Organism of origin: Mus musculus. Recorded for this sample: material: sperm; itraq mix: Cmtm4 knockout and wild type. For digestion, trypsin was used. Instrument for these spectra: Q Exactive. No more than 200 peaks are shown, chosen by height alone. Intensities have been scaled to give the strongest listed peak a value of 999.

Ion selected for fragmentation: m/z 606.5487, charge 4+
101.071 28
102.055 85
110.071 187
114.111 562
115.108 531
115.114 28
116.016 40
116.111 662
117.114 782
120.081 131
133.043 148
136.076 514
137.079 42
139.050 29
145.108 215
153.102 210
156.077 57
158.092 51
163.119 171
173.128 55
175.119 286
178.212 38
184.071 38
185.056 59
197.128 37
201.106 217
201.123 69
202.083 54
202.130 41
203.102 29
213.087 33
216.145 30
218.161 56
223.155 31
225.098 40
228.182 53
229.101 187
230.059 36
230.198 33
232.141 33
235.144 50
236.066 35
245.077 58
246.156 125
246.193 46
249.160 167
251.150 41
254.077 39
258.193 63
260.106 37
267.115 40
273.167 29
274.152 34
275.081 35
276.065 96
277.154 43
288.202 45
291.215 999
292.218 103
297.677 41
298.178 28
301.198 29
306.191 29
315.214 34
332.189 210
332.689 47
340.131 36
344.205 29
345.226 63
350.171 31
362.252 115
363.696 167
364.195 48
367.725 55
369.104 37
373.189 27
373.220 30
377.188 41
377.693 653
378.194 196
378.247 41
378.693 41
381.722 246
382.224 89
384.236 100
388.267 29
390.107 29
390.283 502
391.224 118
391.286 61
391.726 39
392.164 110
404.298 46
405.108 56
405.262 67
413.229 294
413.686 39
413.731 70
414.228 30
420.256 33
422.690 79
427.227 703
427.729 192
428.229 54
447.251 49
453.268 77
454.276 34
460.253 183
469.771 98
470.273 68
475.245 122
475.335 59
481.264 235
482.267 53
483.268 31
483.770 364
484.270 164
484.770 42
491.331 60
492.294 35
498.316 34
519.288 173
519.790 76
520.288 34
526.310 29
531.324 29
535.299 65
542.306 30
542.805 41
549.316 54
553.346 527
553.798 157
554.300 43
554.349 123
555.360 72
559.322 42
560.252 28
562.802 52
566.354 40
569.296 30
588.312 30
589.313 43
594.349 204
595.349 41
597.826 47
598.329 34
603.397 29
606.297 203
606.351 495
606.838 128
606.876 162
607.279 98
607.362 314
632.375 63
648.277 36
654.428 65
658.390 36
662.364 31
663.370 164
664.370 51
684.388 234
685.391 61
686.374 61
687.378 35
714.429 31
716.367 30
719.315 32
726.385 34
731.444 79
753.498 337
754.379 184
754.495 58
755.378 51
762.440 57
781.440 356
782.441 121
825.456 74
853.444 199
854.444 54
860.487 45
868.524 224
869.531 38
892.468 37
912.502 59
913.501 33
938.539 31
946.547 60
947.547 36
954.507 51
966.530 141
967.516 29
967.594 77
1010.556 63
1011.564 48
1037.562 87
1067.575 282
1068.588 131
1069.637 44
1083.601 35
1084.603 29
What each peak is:
mz,ion
101.07,imm Q
102.06,imm E
110.07,imm H
114.11,reporter
115.11,reporter
115.11,reporter
116.11,reporter
117.11,reporter
133.04,imm C(cam)
136.08,imm Y
137.08,imm Y isotope
145.11,cleaved tag
184.07,int. SN-H2O
201.11,int. PM-CO
202.08,int. SN
223.16,int. HL-CO
229.10,int. PM
245.08,int. DE
251.15,int. HL
260.11,int. C(+57.02)V
273.17,b1
275.08,int. NC(+57.02)
276.07,int. C(+57.02)D
291.22,y1
292.22,y1 isotope
297.68,b4 2+
298.18,b4 2+ isotope
344.21,b2
373.19,int. LC(+57.02)V
377.69,b5 2+
378.19,b5 2+ isotope
378.69,b5 2+ 2nd isotope
390.11,int. NC(+57.02)D
390.28,y2
391.22,y5 2+
391.29,y2 isotope
391.73,y5 2+ isotope
392.16,int. PMY
405.11,int. C(+57.02)DE
427.23,b6 2+
427.73,b6 2+ isotope
428.23,b6 2+ 2nd isotope
453.27,a3
481.26,b3
482.27,b3 isotope
483.27,b3 2nd isotope
483.77,b7 2+
484.27,b7 2+ isotope
484.77,b7 2+ 2nd isotope
519.29,b8 2+
519.79,b8 2+ isotope
520.29,b8 2+ 2nd isotope
553.35,y3
553.80,b9-H2O 2+
554.30,b9-H2O 2+ isotope
554.35,y3 isotope
562.80,b9 2+
566.35,a4
594.35,b4
595.35,b4 isotope
684.39,y4
685.39,y4 isotope
726.39,a5
754.38,b5
755.38,b5 isotope
781.44,y5
782.44,y5 isotope
825.46,a6
853.44,b6
854.44,b6 isotope
892.47,y6-H2O
938.54,a7
966.53,b7
1037.56,b8
Putative IDs: {"(+144.10)-QAHLC(+57.02)VLASNC(+57.02)DEPMYVK(+144.10)": "99%"}
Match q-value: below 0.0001
Measured neutral mass: 2422.166 Da
Order taken from the database: N10-E13